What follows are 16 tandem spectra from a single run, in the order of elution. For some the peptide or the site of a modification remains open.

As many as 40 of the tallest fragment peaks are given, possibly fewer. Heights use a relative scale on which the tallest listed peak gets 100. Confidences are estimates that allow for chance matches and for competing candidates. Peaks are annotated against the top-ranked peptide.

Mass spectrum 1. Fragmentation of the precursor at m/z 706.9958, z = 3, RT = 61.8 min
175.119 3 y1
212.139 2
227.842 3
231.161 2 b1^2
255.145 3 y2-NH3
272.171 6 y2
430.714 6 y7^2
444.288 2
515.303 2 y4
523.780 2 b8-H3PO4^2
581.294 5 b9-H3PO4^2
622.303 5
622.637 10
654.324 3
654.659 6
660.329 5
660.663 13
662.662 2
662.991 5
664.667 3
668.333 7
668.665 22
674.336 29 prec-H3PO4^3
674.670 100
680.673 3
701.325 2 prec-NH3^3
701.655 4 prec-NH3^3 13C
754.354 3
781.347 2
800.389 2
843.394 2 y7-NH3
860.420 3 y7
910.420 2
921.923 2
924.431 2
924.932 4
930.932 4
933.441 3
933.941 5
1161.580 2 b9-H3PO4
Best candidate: [+304.2071]-RPS[+79.9663]STSGSDSEESRPR
ID confidence: 0.25
Other candidates: [+304.2071]-RPSS[+79.9663]TSGSDSEESRPR 0.20; [+304.2071]-RPSSTS[+79.9663]GSDSEESRPR 0.15; [+304.2071]-RPSSTSGS[+79.9663]DSEESRPR 0.15
The doubt is over which residue is modified.

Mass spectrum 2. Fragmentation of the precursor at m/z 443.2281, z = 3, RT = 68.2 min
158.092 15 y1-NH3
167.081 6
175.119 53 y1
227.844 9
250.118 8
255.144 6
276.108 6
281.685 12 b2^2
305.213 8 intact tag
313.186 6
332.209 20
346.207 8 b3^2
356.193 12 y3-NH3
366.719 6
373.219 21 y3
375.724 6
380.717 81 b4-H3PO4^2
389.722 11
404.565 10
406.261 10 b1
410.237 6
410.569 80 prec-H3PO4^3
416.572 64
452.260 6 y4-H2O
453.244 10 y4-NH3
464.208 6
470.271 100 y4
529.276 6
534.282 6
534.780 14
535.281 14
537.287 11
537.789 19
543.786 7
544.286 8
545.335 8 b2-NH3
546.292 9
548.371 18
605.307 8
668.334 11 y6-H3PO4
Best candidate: [+304.2071]-TRES[+79.9663]PPTR
ID confidence: 0.99
Molecular formula: C46[13C]7H92N15[15N]2O20P; Intensity explained: 60%; Order not fixed by the main ion series: P6-T7

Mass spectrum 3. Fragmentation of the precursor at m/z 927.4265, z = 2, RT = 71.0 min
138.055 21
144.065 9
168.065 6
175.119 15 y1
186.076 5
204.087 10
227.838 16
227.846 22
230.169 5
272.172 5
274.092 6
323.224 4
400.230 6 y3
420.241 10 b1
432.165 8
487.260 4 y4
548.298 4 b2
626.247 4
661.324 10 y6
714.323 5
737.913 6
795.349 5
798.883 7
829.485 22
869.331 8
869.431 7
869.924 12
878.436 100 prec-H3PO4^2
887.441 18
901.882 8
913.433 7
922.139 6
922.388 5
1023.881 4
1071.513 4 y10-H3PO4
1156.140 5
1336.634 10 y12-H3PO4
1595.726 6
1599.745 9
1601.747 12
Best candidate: [+304.2071]-DQHLNNS[+79.9663]SSSPQR
ID confidence: 0.90
Molecular formula: C65[13C]7H118N23[15N]2O30P; Intensity explained: 37%; Order not fixed by the main ion series: H3-S7, P11-Q12

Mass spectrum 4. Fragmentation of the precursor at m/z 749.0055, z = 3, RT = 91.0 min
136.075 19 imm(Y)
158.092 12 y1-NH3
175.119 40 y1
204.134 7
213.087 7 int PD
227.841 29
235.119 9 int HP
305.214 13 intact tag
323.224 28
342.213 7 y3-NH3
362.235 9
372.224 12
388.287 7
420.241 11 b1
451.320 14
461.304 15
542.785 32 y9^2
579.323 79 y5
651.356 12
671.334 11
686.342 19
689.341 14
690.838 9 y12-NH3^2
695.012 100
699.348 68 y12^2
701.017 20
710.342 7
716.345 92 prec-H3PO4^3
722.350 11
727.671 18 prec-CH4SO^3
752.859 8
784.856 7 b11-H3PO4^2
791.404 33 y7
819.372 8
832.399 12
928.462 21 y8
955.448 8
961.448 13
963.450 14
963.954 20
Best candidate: [+304.2071]-DM[+15.9949]NS[+79.9663]PTDRHPDGYLAR
ID confidence: 0.90
Molecular formula: C84[13C]7H143N26[15N]2O34PS; Intensity explained: 54%; Order not fixed by the main ion series: M2-S4, P5-D7, P10-D11, G12-A15

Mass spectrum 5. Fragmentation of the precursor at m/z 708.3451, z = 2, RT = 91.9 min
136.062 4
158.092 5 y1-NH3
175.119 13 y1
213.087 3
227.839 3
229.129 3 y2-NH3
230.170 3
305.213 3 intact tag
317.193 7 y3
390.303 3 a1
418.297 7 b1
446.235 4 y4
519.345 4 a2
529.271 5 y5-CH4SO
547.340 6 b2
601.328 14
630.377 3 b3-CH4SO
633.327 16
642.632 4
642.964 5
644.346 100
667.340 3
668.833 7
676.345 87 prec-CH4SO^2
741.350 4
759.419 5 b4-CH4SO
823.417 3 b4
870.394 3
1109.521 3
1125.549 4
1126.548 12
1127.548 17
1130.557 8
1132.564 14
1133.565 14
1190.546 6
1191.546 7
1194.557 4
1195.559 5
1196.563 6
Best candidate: [+304.2071]-LEM[+15.9949]EM[+15.9949]EAAR
ID confidence: 0.90
Molecular formula: C51[13C]7H99N13[15N]2O21S2; Intensity explained: 37%; Order not fixed by the main ion series: M3-E4

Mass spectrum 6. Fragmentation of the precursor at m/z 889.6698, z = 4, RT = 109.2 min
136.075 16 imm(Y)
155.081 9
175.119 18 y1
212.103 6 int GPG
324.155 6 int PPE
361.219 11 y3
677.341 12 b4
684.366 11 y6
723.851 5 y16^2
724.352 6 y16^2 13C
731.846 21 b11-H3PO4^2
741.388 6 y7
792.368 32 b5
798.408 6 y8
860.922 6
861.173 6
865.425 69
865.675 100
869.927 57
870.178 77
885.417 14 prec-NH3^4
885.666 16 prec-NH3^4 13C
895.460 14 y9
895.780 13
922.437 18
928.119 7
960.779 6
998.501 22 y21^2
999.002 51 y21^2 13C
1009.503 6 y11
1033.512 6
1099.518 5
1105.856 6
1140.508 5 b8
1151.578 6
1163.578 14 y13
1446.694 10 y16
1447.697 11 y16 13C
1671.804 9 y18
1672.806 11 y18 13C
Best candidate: [+304.2071]-AEGDDYGQPRS[+79.9663]PARPQPGEGPGGPGGPPEVSR
ID confidence: 0.90
Molecular formula: C141[13C]7H229N44[15N]2O54P; Intensity explained: 46%; Order not fixed by the main ion series: A1-D4, Y6-Q8, P9-S11, P12-R14, P15-Q16, P17-E19, G20-P21, P27-E29, V30-S31

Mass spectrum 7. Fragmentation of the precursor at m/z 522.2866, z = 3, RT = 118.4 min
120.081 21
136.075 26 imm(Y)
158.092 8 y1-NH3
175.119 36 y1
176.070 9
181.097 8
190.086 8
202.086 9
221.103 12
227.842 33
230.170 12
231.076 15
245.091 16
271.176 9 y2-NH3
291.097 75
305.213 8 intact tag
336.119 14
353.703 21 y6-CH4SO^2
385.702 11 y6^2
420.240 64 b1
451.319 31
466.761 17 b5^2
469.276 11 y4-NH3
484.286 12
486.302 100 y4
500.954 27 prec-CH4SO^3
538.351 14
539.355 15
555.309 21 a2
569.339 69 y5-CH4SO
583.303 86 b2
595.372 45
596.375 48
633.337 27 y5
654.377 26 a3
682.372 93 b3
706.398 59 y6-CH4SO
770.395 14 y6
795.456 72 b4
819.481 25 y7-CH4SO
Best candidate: [+304.2071]-DYVLHM[+15.9949]PTLR
ID confidence: 0.99
Molecular formula: C64[13C]7H114N16[15N]2O19S; Intensity explained: 68%; Order not fixed by the main ion series: P7-L9

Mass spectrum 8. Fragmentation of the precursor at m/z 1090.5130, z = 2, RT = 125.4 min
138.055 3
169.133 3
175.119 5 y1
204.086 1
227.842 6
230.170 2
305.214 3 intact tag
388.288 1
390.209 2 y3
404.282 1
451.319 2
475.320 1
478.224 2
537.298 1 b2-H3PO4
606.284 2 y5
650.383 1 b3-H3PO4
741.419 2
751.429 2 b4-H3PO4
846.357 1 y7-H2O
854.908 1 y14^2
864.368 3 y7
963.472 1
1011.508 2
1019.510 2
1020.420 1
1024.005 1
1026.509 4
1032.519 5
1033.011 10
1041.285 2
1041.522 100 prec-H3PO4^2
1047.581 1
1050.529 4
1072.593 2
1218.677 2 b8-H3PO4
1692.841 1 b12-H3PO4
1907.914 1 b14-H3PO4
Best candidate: [+304.2071]-S[+79.9663]YLTPVRDEESESQR
ID confidence: 0.98
Molecular formula: C82[13C]7H144N23[15N]2O36P; Intensity explained: 67%; Order not fixed by the main ion series: Y2-D8, S11-E12, S13-Q14

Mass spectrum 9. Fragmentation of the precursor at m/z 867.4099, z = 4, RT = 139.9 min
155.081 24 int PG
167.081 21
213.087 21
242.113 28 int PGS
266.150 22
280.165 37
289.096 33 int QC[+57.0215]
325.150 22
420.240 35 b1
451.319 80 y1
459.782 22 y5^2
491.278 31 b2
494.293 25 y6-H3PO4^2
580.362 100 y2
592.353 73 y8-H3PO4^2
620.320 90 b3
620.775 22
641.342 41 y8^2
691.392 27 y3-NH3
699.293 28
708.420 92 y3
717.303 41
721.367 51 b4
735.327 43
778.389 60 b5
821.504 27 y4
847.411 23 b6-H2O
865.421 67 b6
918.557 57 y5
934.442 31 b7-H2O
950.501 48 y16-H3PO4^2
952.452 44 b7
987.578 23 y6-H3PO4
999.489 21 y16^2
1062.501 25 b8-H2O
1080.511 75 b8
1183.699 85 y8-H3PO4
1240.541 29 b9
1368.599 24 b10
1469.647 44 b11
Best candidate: [+304.2071]-DAETGSSQC[+57.0215]QTPGSTASSEPVS[+79.9663]PLQEK[+304.2071]
ID confidence: 0.99
Molecular formula: C127[13C]14H231N34[15N]4O58PS; Intensity explained: 85%; Order not fixed by the main ion series: P12-E19, P20-S22

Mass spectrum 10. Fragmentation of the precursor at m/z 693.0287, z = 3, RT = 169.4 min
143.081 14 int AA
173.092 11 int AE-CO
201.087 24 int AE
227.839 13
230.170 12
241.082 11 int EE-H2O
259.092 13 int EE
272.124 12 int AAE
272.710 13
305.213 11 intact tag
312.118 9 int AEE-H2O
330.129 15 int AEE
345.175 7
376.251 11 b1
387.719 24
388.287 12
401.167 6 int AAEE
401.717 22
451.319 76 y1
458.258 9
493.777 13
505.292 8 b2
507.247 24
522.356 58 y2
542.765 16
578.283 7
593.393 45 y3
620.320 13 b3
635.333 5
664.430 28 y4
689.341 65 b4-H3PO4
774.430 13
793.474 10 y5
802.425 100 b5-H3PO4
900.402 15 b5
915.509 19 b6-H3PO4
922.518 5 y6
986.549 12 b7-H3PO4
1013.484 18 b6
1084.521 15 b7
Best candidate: [+304.2071]-AEDS[+79.9663]LLAAEEAAAK[+304.2071]
ID confidence: 0.99
Molecular formula: C74[13C]14H148N17[15N]4O33P; Intensity explained: 77%; Order not fixed by the main ion series: S4-L5

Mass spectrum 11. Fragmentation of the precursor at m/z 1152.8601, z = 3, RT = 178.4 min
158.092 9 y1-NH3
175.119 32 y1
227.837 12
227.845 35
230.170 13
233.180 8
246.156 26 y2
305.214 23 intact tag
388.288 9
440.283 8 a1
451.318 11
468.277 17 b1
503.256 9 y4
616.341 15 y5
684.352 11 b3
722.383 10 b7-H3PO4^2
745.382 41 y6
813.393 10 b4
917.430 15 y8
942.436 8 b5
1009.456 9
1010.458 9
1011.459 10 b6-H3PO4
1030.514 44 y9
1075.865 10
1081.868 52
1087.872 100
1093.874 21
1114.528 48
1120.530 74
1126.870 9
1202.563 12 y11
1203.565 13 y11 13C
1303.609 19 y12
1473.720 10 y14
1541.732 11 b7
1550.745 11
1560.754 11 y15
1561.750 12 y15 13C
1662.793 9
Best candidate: [+304.2071]-YSEEES[+79.9663]K[+304.2071]S[+79.9663]STSGITGDIGDELQEAR
ID confidence: 0.35
Other candidates: [+304.2071]-YSEEES[+79.9663]K[+304.2071]SS[+79.9663]TSGITGDIGDELQEAR 0.30; [+304.2071]-YSEEES[+79.9663]K[+304.2071]SST[+79.9663]SGITGDIGDELQEAR 0.15; [+304.2071]-YSEEES[+79.9663]K[+304.2071]SSTS[+79.9663]GITGDIGDELQEAR 0.10
The doubt is over which residue is modified.

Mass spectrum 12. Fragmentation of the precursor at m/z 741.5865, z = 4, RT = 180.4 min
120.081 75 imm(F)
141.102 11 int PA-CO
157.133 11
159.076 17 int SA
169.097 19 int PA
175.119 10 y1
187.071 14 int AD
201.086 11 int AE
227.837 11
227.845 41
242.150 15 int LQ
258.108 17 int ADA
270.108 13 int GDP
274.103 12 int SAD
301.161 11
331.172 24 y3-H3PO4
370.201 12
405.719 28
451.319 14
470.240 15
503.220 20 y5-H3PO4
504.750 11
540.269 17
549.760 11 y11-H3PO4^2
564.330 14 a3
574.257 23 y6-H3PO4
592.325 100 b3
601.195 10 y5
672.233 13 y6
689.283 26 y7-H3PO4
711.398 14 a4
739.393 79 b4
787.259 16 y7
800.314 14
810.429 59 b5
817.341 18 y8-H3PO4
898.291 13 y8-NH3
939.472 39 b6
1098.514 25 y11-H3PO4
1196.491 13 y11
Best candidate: [+304.2071]-GTEFAESADAALQGDPALQDAGDSS[+79.9663]R
ID confidence: 0.50
Other candidates: [+304.2071]-GTEFAESADAALQGDPALQDAGDS[+79.9663]SR 0.40
The doubt is over which residue is modified.

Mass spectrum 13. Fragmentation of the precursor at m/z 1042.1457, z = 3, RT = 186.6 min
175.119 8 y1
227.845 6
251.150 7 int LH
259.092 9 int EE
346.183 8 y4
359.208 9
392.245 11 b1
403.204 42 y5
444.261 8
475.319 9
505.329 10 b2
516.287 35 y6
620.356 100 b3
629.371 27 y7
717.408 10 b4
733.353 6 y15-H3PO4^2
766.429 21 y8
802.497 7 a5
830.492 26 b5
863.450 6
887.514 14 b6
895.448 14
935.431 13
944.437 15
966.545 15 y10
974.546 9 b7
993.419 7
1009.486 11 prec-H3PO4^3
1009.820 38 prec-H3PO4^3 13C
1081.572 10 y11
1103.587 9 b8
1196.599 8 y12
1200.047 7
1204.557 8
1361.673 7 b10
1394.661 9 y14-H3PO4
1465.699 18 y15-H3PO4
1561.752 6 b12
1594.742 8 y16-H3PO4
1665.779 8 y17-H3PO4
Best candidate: [+304.2071]-SLDPLGSEEEAEAS[+79.9663]EDDSLHLLGGGGR
ID confidence: 0.99
Molecular formula: C120[13C]7H204N33[15N]2O54P; Intensity explained: 83%; Order not fixed by the main ion series: A11-E12, A13-E15, S18-L19

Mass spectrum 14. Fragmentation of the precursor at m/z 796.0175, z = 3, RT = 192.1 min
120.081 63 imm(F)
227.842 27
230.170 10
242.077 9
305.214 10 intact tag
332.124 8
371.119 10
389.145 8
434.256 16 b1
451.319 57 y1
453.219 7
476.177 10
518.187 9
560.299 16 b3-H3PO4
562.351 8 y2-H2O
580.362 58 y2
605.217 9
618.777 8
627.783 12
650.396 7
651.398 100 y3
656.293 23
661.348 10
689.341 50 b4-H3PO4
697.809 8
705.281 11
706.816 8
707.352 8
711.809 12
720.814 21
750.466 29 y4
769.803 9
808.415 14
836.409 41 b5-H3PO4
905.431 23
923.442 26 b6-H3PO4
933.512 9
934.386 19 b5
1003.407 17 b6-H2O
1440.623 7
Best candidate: [+304.2071]-EGS[+79.9663]EFSFS[+79.9663]DGEVAEK[+304.2071]
ID confidence: 0.98
Molecular formula: C85[13C]14H152N18[15N]4O41P2; Intensity explained: 63%; Order not fixed by the main ion series: G2-F5, S6-E11

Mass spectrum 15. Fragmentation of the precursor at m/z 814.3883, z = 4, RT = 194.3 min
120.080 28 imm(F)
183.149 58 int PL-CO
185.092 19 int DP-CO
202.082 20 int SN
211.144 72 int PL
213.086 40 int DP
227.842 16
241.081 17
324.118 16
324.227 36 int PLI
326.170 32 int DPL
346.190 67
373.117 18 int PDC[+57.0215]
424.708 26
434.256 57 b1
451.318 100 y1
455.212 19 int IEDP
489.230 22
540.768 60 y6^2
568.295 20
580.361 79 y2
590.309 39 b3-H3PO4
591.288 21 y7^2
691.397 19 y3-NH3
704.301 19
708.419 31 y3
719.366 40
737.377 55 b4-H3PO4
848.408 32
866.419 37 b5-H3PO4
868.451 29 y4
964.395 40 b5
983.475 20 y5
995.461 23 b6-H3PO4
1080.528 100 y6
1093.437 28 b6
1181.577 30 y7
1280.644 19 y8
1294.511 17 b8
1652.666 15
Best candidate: [+304.2071]-ESS[+79.9663]FEESNIEDPLIVTPDC[+57.0215]QEK[+304.2071]
ID confidence: 0.60
Other candidates: [+304.2071]-ES[+79.9663]SFEESNIEDPLIVTPDC[+57.0215]QEK[+304.2071] 0.40
The doubt is over which residue is modified.

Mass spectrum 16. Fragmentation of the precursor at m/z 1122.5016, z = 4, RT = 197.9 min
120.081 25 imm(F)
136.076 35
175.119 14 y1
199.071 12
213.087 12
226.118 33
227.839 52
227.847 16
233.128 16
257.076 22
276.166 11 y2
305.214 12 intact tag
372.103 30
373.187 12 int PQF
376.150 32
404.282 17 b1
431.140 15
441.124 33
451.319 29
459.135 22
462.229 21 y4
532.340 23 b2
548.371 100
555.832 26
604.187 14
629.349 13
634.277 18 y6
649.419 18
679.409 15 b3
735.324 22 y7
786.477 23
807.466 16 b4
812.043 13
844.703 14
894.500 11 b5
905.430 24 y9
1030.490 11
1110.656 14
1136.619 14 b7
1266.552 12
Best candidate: [+304.2071]-VQFQSLETQSEC[+57.0215]LS[+79.9663]PEPQFVQDTDM[+15.9949]EQGLTGDGETR
ID confidence: 0.60
Other candidates: [+304.2071]-VQFQSLETQS[+79.9663]EC[+57.0215]LSPEPQFVQDTDM[+15.9949]EQGLTGDGETR 0.15; [+304.2071]-VQFQSLETQSEC[+57.0215]LSPEPQFVQDT[+79.9663]DM[+15.9949]EQGLTGDGETR 0.10
The doubt is over which residue is modified.

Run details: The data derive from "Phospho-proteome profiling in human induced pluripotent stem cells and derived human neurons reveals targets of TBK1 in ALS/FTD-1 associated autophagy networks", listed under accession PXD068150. The biological material was derived from Homo sapiens. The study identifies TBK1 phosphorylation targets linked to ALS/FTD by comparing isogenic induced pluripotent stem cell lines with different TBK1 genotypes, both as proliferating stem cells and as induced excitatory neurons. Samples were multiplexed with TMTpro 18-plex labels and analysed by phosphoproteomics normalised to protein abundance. Cell pellets lysed in guanidine HCl, reduced, alkylated, LysC/trypsin digested, TMTpro 18-plex labelled and pooled; TiO2 phosphopeptide enrichment with flow-through kept; high-pH reversed-phase fractionation; Orbitrap LC-MS/MS with HCD MS2. Proteins were cut into peptides with trypsin. Fragmentation: HCD.